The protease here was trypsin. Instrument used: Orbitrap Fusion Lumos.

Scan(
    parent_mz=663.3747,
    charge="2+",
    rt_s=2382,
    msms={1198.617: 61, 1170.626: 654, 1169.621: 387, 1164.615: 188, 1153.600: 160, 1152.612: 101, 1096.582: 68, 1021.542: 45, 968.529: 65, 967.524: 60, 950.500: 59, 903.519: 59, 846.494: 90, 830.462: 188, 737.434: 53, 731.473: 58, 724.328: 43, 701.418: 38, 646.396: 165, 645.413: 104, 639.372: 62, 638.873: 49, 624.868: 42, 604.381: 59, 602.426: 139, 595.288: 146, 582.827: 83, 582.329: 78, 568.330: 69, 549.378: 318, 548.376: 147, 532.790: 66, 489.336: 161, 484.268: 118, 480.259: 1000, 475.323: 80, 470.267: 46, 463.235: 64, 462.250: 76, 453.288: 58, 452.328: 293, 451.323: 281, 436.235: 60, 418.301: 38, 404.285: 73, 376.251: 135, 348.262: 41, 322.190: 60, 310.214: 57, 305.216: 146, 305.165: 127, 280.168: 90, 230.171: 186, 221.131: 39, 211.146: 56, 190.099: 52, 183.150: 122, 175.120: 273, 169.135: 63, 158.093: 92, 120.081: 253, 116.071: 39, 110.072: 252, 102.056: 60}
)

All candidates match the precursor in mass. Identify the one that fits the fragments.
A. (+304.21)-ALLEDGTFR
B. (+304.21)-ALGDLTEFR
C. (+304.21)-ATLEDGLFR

Answer A: (+304.21)-ALLEDGTFR.

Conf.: 0.99
Matched peaks: immonium E 102.056, immonium F 120.081, y1-NH3 158.093, y1 175.120, y2-NH3 305.165, intact tag 305.216, y2 322.190, a1 348.262, b1 376.251, y4-H2O 462.250, y4-NH3 463.235, y4 480.259, b2 489.336, y5 595.288, b3 602.426, y6 724.328, b4 731.473, b5 846.494, b6 903.519, y8 950.500